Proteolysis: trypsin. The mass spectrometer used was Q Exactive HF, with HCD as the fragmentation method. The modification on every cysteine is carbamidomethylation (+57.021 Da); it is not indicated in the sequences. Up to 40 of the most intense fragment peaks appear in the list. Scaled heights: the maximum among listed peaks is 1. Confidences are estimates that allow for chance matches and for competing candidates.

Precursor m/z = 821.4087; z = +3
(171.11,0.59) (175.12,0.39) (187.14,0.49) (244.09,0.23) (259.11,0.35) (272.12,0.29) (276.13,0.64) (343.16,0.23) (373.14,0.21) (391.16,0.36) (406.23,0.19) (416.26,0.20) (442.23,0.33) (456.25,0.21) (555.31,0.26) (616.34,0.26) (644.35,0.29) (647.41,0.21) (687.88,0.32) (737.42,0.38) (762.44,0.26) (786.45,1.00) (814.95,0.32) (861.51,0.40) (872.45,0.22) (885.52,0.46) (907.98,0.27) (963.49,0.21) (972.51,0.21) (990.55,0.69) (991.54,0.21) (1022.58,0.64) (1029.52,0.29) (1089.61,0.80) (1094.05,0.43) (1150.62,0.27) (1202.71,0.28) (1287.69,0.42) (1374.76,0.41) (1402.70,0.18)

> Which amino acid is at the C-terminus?
R, that is, arginine.

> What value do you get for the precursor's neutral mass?
From (m/z − 1.00728) × 3 we get 2461.204 Da.

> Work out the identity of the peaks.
{"y7": 786.45, "y9": 1022.58, "b2": 276.13, "internal GL": 171.11, "y8": 885.52, "y19^2": 1094.05, "y11": 1287.69, "y1": 175.12, "b3": 391.16, "b2-NH3": 259.11, "internal AEIQ": 442.23, "y14^2": 814.95, "y11^2": 644.35, "y16^2": 907.98, "y10": 1150.62, "y5": 616.34, "internal QD": 244.09, "y15^2": 872.45, "internal QDE": 373.14, "y17-NH3^2": 963.49, "y3": 416.26, "y12": 1402.70}

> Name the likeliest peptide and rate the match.
FQDEQADLLDHQHVGLAEIQR (99%)